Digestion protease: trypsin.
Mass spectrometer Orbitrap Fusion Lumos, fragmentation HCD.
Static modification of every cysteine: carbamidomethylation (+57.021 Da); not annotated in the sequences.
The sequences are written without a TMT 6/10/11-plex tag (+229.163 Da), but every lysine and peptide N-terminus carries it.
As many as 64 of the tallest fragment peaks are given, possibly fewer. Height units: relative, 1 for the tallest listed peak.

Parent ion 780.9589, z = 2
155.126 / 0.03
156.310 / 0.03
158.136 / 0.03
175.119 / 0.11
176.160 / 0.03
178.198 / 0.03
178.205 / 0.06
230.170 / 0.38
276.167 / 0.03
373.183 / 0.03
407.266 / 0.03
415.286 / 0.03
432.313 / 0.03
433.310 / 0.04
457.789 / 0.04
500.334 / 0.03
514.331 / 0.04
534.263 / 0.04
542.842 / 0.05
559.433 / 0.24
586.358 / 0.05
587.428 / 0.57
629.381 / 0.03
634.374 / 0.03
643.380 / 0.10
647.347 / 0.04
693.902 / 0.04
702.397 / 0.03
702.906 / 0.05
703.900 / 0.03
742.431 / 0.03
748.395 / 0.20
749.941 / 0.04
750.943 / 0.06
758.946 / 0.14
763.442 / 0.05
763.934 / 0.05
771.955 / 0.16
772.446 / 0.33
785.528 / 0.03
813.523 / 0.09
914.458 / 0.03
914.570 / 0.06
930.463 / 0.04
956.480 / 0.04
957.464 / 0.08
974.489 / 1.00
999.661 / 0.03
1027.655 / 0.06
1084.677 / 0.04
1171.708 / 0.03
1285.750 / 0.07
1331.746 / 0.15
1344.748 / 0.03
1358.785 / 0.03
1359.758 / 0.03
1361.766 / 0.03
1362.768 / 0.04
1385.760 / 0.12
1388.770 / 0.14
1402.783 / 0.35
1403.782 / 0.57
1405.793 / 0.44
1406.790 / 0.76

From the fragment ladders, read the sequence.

Since the precursor at m/z 780.9589 has charge 2+, its neutral mass is 1559.903 Da.

y ladder as read from the C-terminus, with water plus a proton (19.018) as the base:
y1 175.119: +156.101 = R
y2 276.167: +101.048 = T
y ion 534.263: +258.096 = maybe E + E
y ion 647.347: +113.084 = L/I
y ion 748.395: +101.048 = T
y ion 974.489: +226.094 = possibly E + P
From the final y ion to the full peptide (MH+): 586.42 = K(+229.16) with the terminal +229.16

b-ion series, N-terminus onward, starting at 1.007 (a proton):
b1 587.428: +586.421 = K(+229.16) with the terminal +229.16
b3 813.523: +226.095 = possibly E + P
b4 914.570: +101.047 = T
b5 1027.655: +113.085 = L/I
b6 1084.677: +57.022 = G
b7 1171.708: +87.031 = S
b8 1285.750: +114.042 = N
Gap from the last b ion to MH+ - H2O: 257.15 = possibly R + T

These steps get as far as K(226.095 Da)TLGSNTR, leaving the gaps open. I and L are not distinguished.

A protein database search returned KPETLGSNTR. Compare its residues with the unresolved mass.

226.095: PE, 226.095 by calculation
The whole peptide comes to 1559.904 Da, against 1559.903 measured.

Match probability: 99%
Assigned peaks: y1 175.119 | cleaved tag 230.170 | y2 276.167 | y3-17 373.183 | b5(2+) 514.331 | y5 534.263 | b6(2+) 542.842 | a1 559.433 | b7(2+) 586.358 | b1 587.428 | b8-18(2+) 634.374 | b8(2+) 643.380 | y6 647.347 | b9(2+) 693.902 | y7 748.395 | parent-18(2+) 771.955 | parent-17(2+) 772.446 | a3 785.528 | b3 813.523 | b4 914.570 | y9-18 956.480 | y9-17 957.464 | y9 974.489 | a5 999.661 | b5 1027.655 | b6 1084.677 | b7 1171.708 | b8 1285.750